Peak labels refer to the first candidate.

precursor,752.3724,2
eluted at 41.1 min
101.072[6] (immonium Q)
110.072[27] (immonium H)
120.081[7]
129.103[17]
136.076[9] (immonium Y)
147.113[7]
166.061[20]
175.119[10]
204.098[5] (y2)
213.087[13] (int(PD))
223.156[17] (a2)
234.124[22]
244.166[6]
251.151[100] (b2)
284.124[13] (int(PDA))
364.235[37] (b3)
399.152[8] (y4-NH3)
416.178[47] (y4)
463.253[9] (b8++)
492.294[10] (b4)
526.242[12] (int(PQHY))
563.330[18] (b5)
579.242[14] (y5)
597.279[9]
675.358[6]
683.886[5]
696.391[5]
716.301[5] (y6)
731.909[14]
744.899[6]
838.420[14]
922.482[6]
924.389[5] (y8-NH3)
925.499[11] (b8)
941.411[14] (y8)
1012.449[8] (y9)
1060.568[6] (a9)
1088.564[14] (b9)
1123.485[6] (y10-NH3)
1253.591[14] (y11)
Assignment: LHLQAPQHYPDAN (99%)
Modified residues: none
Error: +2.4 ppm
Intensity explained: 74%
Protein match: Mannose-6-phosphate isomerase (MPI, P34949)
Species: Homo sapiens
Precursor neutral mass: 1502.730 Da
Order not shown by the fragments: L1-H2, P6-Q7, P10-D11, A12-N13

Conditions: The origin of the sample is Homo sapiens. The sample: material: bladder tissue; method: LC-MS/MS, Q Exactive HF. Precursor fragmentation: HCD.